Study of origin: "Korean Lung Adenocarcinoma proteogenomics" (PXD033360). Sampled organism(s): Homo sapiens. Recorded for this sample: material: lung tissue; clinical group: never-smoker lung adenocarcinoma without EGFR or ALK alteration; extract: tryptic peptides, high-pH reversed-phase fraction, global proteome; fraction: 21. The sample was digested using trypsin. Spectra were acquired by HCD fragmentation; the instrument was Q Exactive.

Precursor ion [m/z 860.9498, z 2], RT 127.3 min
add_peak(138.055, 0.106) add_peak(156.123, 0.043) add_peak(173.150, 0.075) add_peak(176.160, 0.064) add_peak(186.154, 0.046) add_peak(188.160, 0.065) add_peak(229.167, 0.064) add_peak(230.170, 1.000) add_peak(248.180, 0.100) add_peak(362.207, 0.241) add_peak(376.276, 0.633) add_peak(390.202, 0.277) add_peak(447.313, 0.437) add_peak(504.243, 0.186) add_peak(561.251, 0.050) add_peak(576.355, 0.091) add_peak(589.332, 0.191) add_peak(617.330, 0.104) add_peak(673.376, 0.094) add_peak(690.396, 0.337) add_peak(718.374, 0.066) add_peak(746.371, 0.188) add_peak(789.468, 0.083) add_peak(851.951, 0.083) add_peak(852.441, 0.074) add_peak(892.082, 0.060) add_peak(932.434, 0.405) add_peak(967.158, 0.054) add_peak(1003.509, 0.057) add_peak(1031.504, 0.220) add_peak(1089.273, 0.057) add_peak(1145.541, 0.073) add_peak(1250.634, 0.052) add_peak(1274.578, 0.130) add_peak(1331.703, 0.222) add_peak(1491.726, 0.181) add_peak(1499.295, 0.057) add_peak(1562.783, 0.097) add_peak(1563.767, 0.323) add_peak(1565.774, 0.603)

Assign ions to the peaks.
230.170 (whole tag), 376.276 (y1), 447.313 (y2), 932.434 (b7), 690.396 (y4), 390.202 (b1), 362.207 (a1), 1331.703 (y11), 1031.504 (b8), 589.332 (a4), 746.371 (b5), 504.243 (b3), 1274.578 (b10), 617.330 (b4), 673.376 (y4-NH3), 576.355 (y3), 851.951 (precursor-H2O 2+), 789.468 (y5), 852.441 (precursor-NH3 2+), 1145.541 (b9), 718.374 (a5), 1003.509 (a8)

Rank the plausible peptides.
[+229.1629]-C[+57.0215]GGLEDAVNEAK[+229.1629] (99%)